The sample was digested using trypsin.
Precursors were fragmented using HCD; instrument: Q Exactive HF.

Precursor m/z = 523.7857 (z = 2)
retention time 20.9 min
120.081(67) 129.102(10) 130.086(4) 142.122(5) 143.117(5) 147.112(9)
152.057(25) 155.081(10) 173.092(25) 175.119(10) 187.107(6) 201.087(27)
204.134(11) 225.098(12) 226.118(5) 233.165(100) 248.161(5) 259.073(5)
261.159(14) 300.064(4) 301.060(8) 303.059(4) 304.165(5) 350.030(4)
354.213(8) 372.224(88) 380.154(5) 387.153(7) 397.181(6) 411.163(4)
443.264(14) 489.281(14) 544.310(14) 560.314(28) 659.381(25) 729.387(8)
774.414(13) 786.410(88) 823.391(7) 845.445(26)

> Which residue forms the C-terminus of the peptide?
K = lysine.

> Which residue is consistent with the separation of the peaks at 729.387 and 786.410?
A residue mass of 57.021, that of glycine (G), matches the observed gap of 57.023.

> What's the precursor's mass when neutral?
1045.557 Da, calculated as (m/z − 1.00728) × 2.

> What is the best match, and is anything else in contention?
FIGGQTAPAGK
Assignment confidence: secure

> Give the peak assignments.
120.081 [imm(F)], 129.102 [y1-H2O], 130.086 [y1-NH3], 147.112 [y1], 155.081 [internal TA-H2O], 173.092 [internal TA], 187.107 [y2-NH3], 204.134 [y2], 226.118 [internal PAG], 233.165 [a2], 261.159 [b2], 354.213 [y4-H2O], 372.224 [y4], 443.264 [y5], 544.310 [y6], 729.387 [y8], 786.410 [y9]

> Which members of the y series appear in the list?
y1, y2, y4, y5, y6, y8 and y9.